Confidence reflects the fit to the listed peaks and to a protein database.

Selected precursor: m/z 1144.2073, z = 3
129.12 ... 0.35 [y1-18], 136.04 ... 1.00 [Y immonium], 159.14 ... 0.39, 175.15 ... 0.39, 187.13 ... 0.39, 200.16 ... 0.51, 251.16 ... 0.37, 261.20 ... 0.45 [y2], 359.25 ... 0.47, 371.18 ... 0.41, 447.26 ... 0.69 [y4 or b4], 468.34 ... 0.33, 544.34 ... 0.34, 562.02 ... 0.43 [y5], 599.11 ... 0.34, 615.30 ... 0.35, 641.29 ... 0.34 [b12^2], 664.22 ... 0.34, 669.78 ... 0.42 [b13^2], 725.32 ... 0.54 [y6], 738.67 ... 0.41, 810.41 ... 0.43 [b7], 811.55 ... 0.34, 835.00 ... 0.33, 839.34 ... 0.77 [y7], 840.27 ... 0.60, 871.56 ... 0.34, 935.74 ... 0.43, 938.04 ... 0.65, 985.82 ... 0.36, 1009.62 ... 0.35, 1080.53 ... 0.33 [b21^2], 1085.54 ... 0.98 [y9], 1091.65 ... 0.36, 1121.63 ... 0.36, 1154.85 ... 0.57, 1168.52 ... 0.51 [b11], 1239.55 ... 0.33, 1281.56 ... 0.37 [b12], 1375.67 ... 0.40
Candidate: VPHLTYVGDADIGEYSNIGASSVFVNYDGENK
Confidence in the match: 90%
Modifications: none
Elemental formula: C152H224N38O53
Calculated monoisotopic mass: 3429.6001 Da
Explained intensity: 42%
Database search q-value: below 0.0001
From protein: Bifunctional protein GlmU (glmU, A0R3C7)
Residues: 372-403
Organism: Mycolicibacterium smegmatis
Residues whose order the peaks leave open: V1-V7, G8-D11, E14-S21, S22-V23, F24-V25, D28-E30, N31-K32

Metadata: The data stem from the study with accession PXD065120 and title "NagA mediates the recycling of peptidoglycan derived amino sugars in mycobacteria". The sample under study is from Mycolicibacterium smegmatis. Protease: trypsin. Source instrument: Orbitrap Fusion. MS2 resolution: low (0.5 m/z tolerance).